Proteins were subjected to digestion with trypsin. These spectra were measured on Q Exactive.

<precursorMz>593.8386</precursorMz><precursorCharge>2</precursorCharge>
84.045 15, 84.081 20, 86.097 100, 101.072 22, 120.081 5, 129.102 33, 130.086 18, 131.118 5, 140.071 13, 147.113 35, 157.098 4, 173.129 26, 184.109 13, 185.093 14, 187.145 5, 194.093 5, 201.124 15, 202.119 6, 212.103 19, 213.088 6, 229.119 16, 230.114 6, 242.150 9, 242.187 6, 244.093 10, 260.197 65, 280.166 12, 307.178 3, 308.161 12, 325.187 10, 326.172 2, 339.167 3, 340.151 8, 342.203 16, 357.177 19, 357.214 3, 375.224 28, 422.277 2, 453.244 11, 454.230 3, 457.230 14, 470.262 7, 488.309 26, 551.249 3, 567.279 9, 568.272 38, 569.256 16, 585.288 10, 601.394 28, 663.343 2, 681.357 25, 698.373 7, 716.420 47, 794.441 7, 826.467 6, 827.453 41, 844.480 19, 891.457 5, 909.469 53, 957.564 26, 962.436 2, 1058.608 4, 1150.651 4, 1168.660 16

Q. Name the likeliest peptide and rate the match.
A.
1. QTLQDILDLK [secure]

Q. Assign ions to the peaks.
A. 84.045 is immonium Q-NH3 | 84.081 is immonium K-NH3 | 86.097 is immonium L/I | 101.072 is a1 | 129.102 is y1-H2O | 130.086 is y1-NH3 | 147.113 is y1 | 201.124 is int DI-CO | 202.119 is a2 | 212.103 is b2-H2O | 213.088 is b2-NH3 | 229.119 is int DI | 230.114 is b2 | 242.150 is int LQ | 242.187 is y2-H2O | 244.093 is int QD | 260.197 is y2 | 325.187 is b3-H2O | 326.172 is b3-NH3 | 342.203 is int DIL | 357.177 is int LQD | 357.214 is y3-H2O | 375.224 is y3 | 453.244 is b4-H2O | 454.230 is b4-NH3 | 457.230 is int DILD | 470.262 is int LQDI | 488.309 is y4 | 568.272 is b5-H2O | 569.256 is b5-NH3 | 601.394 is y5 | 681.357 is b6-H2O | 716.420 is y6 | 794.441 is b7-H2O | 826.467 is y7-H2O | 827.453 is y7-NH3 | 844.480 is y7 | 909.469 is b8-H2O | 957.564 is y8 | 1058.608 is y9

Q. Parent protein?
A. IMP dehydrogenase (FUT82_03890, A0A0B7H1R5, Treponema phagedenis), residues 114 to 123.

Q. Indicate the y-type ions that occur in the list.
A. y1, y2, y3, y4, y5, y6, y7, y8 and y9.

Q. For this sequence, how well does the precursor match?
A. The theoretical value, m/z 593.8375, yields a relative error of +1.8 ppm.